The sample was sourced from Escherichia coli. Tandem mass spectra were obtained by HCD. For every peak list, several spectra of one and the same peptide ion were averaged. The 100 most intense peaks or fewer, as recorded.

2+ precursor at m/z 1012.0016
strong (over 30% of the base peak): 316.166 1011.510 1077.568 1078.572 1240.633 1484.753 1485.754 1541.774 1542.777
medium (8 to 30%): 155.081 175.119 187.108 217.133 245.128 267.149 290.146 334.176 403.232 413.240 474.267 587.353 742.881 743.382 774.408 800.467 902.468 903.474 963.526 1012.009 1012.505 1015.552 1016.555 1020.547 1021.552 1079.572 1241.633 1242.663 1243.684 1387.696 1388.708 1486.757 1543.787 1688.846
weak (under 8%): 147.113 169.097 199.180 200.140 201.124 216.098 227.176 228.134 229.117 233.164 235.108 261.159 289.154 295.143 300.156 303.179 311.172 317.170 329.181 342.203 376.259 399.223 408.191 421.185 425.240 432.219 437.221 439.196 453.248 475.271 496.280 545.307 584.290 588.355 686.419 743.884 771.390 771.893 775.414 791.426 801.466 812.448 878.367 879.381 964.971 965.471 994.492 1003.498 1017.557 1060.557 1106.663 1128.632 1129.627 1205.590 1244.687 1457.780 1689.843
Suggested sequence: VSFFGPFYGGYN(deam)VIALDR
Est. probability: 0.90
Chemical formula: C98H135N21O26
Intensity explained: 17%
Protein: Outer membrane lipoprotein Blc (blc, P0A901)
Location: 106-123
Peaks accounted for:
ion	m/z
b(2)-H2O	169.097
y(1)	175.119
b(2)	187.108
y(2)	290.146
b(3)-H2O	316.166
b(3)-H2O 13C	317.170
b(3)	334.176
y(3)	403.232
y(4)	474.267
y(4) 13C	475.271
y(5)	587.353
y(5) 13C	588.355
y(6)	686.419
parent 2+	1012.009
parent 2+ 13C	1012.505